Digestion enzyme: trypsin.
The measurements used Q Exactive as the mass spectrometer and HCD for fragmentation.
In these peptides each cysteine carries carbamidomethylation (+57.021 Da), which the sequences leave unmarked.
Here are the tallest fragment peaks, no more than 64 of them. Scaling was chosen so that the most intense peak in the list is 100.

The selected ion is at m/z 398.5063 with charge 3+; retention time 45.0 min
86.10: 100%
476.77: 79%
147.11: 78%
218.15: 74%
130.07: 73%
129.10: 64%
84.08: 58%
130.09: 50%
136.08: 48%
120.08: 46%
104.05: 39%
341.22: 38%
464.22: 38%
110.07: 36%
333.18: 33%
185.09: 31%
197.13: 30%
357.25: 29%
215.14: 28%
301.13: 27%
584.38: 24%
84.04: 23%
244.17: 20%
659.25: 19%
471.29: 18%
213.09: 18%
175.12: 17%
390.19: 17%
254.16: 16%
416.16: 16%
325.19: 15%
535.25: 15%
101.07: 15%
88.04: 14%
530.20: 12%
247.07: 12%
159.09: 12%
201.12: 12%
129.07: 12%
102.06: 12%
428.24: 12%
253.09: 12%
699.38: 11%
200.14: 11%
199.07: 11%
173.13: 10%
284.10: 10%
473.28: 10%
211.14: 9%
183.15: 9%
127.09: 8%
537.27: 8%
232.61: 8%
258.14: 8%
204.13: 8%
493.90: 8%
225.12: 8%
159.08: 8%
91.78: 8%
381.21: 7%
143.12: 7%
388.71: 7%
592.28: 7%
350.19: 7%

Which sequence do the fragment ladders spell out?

Taking the precursor at m/z 398.5063 with its charge of 3+, we get a neutral mass of 1192.497 Da.

Series: y; read from: C-terminus; start: water plus a proton (19.018):
y1 147.11: +128.09 = K
y2 218.15: +71.04 = A
y3 333.18: +115.03 = D
y4 464.22: +131.04 = M
y5 535.25: +71.03 = A
y6 592.28: +57.03 = G
Subtract the last y ion from the whole peptide (MH+): 601.22 = an unassigned stretch

b-ion ladder, read starting at the N-terminus, from a single proton (1.007):
b2 301.13: +300.12 = tentatively H + Y, or N + W, order unknown
b3 416.16: +115.03 = D
b5 659.25: +243.09 = tentatively D + Q, or E + N, or G + W, order unknown

From b 416.16, y 592.28 and the neutral mass: 186.07 = W

What the steps support is <300.12>DWGAMDAK; they leave the rest open.

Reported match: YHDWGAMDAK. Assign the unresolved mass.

- YH: calculated 300.122, observed 300.12
The peptide's calculated mass is 1192.497 Da.

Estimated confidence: confident, 99%
Ion assignments: {"84.08": "immonium K-NH3", "88.04": "immonium D", "104.05": "immonium M", "110.07": "immonium H", "129.10": "y1-H2O", "130.09": "y1-NH3", "136.08": "immonium Y", "147.11": "y1", "159.09": "immonium W", "200.14": "y2-H2O", "201.12": "y2-NH3", "218.15": "y2", "232.61": "y4 2+", "301.13": "b2", "333.18": "y3", "416.16": "b3", "464.22": "y4", "535.25": "y5", "592.28": "y6", "659.25": "b5"}